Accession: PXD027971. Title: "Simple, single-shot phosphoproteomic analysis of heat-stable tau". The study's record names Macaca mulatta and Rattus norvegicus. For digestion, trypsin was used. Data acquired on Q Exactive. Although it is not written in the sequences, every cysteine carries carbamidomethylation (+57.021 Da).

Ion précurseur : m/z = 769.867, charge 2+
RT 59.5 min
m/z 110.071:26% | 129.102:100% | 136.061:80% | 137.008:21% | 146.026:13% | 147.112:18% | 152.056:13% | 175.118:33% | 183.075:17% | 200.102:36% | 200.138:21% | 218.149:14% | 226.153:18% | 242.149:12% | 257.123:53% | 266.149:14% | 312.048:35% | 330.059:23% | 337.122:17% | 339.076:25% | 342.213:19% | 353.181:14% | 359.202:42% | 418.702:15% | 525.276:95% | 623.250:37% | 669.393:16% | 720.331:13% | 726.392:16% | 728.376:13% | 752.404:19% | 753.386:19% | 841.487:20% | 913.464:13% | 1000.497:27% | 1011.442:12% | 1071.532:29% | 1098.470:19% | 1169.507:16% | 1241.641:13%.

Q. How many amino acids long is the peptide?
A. 15 residues.

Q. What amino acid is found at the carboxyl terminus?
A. Residue: arginine (R).

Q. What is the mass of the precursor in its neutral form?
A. 1537.719 Da, the result of (m/z minus 1.00728) times 2.

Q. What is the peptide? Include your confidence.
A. AQGLASTSTVPS(ph)PSR
Confidence: almost certain

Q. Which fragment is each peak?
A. 175.118 [y1], 183.075 [b2-NH3], 200.102 [b2], 242.149 [int. GLA], 257.123 [b3], 353.181 [b4-NH3], 359.202 [y3], 525.276 [y5-H3PO4], 623.250 [y5], 913.464 [y9-H3PO4], 1000.497 [y10-H3PO4], 1011.442 [y9], 1071.532 [y11-H3PO4], 1098.470 [y10], 1169.507 [y11], 1241.641 [y13-H3PO4]

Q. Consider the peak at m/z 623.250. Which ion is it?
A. Peak at m/z 623.250, assigned y5: the last 5 residues (PSPSR), charge 1+.

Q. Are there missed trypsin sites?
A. The peptide contains none.

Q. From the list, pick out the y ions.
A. y1, y3, y5, y9, y10 and y11.

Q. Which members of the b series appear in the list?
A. b2 and b3.